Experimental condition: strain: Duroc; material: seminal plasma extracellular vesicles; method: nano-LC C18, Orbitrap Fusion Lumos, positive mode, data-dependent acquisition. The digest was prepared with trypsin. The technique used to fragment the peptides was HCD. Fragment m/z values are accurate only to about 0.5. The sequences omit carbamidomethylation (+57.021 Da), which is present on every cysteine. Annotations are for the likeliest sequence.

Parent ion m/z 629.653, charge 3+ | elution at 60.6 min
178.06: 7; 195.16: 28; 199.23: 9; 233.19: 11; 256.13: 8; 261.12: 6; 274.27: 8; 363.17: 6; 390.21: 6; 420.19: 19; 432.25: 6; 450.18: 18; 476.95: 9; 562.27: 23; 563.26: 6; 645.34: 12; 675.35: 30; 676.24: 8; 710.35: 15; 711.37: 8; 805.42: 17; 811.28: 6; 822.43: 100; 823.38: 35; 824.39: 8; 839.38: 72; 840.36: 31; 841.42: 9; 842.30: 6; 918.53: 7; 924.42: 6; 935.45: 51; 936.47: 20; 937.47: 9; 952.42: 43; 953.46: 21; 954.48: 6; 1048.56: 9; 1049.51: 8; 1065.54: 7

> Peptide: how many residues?
17 amino acid residues.

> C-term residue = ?
Glycine, symbol G.

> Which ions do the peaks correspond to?
178.06: b2-NH3
195.16: b2
363.17: b4
420.19: b8 2+
432.25: b5-H2O
450.18: b5
476.95: b9 2+
562.27: y5
563.26: y5 M+1
675.35: y6
676.24: y6 M+1
710.35: b7
711.37: b7 M+1
805.42: y7-NH3
822.43: y7
823.38: y7 M+1
839.38: b8
840.36: b8 M+1
918.53: y8-NH3
935.45: y8
936.47: y8 M+1
952.42: b9
953.46: b9 M+1
1048.56: y9
1065.54: b10

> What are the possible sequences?
GHPASPYEIIFLRDSQG
Confidence: high
Other possibilities: none in contention

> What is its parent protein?
Major seminal plasma glycoprotein PSP-I (P35495), residues 117 to 133; it is shared, with other genes numbering 2.

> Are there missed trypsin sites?
The enzyme failed to cut after R13, giving a count of 1.

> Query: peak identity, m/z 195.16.
For m/z 195.16, the assignment is b2: the first 2 residues (GH), charge 1+.